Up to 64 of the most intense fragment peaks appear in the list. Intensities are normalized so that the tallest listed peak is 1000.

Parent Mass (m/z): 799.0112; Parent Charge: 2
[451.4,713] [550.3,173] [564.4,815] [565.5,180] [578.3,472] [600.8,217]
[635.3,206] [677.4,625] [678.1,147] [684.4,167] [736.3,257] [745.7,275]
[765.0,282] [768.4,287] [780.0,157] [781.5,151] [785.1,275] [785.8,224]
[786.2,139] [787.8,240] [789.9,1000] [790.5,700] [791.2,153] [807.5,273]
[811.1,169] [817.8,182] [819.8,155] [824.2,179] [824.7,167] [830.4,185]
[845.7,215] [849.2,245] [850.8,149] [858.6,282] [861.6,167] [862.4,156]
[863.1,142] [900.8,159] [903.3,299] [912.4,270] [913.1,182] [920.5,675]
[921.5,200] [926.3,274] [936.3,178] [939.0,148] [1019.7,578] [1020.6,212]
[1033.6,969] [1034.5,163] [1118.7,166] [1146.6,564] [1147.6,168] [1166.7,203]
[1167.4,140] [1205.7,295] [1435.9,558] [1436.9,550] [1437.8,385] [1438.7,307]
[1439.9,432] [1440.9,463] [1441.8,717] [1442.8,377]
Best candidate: [+304.2071]-SSVGTALLLK[+304.2071]
How sure: very strong
Modifications: a TMTpro tag on the N-terminus and a TMTpro tag on K10
Formula: C60[13C]14H131N13[15N]4O20
Monoisotopic mass: 1596.0107 Da
Backbone bonds with an ion: 9 of 9
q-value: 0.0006
Fragment annotation:
y1: 451.4
a3: 550.3
y2: 564.4
y2 iso1: 565.5
b3: 578.3
b4: 635.3
y3: 677.4
b5: 736.3
parent-H2O 2+: 789.9
b6: 807.5
y5: 861.6
b7: 920.5
b7 iso1: 921.5
y7: 1019.7
y7 iso1: 1020.6
b8: 1033.6
b8 iso1: 1034.5
y8: 1118.7
b9: 1146.6
b9 iso1: 1147.6
y9: 1205.7

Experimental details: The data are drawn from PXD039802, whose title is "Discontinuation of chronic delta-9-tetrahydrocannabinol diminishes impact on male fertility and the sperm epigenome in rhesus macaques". The sample was taken from Macaca mulatta. Seminal fluid proteins digested on S-Trap micro with trypsin, labelled with TMTpro 18-plex in two plexes with pooled references; 2D reversed-phase fractionation (20 fractions), 140-min LC, Orbitrap Fusion SPS-MS3. Conditions of this sample: run type: fraction series; material: seminal fluid; mixed conditions: pre-THC, moderate THC, heavy THC and post-discontinuation samples plus pooled reference. The digest was prepared with trypsin. Run on Orbitrap Fusion. Fragment m/z values are accurate only to about 0.5.